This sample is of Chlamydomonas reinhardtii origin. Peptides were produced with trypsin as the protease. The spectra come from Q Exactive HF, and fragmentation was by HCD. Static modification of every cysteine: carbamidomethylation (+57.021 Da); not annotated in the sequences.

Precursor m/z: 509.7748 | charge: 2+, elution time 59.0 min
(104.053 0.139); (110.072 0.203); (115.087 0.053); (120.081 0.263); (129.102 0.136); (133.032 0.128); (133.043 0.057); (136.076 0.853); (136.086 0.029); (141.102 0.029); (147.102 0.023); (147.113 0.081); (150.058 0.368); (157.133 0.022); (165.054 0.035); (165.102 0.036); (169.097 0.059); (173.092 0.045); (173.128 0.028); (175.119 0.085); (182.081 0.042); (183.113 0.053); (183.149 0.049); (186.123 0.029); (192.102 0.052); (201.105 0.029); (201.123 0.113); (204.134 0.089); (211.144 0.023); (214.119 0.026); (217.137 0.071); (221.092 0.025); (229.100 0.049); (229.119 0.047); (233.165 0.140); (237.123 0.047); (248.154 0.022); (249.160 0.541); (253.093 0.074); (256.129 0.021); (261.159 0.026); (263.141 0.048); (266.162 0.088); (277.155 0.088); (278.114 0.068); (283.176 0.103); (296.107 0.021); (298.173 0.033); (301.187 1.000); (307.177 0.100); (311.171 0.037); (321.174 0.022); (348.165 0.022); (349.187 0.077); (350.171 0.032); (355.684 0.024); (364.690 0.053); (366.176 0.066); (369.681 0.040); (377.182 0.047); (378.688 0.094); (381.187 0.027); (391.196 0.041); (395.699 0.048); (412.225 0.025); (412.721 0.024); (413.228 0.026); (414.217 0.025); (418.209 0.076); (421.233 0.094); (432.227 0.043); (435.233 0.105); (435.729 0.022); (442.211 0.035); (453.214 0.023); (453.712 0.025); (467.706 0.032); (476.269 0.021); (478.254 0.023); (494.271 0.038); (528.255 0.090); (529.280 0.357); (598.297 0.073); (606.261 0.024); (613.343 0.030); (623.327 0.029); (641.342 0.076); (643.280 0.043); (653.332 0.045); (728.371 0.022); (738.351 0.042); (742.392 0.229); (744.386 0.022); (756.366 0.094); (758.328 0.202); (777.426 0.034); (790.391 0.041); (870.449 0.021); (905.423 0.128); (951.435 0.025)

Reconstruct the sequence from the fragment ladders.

At charge 2+, a precursor m/z of 509.7748 gives a neutral mass of 1017.535 Da.

Stepping through the y ions from the C-terminus, beginning from water plus a proton (19.018):
y1 147.113: +128.095 = K
y2 204.134: +57.021 = G
y3 301.187: +97.053 = P
y4 432.227: +131.040 = M
y5 529.280: +97.053 = P
y(n) 742.392: +213.112 = a gap that may be G + R, or N + V (this step gives no order)
Delta mass, final y ion to intact peptide (MH+): 276.15 = a gap that may be L/I + Y (this step gives no order)

b ladder from the N-terminus, baseline proton = 1.007:
b2 277.155: +276.148 = a gap that may be L/I + Y (this step gives no order)
b(n) 391.196: +114.041 = perhaps N, or G + G

Given the precursor mass, the b ion at 391.196 and the y ion at 529.280 break bonds that are 99.07 apart: V

These steps get as far as [gap 276.148][gap 114.041]VPMPGK, leaving the gaps open.

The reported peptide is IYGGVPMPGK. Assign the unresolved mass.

IY weighs 276.147, for the gap of 276.148.
GG weighs 114.043, for the gap of 114.041.
Its calculated mass is 1017.532 Da, and the precursor gives 1017.535.

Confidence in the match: very strong
Identified fragments: 104.05: imm M, 129.10: y1-H2O, 136.08: imm Y, 147.11: y1, 186.12: y2-H2O, 204.13: y2, 214.12: internal GGV, 249.16: a2, 277.16: b2, 278.11: internal YGG, 283.18: y3-H2O, 301.19: y3, 311.17: internal GGVP, 377.18: internal YGGV, 391.20: b4, 414.22: y4-H2O, 432.23: y4, 529.28: y5, 742.39: y8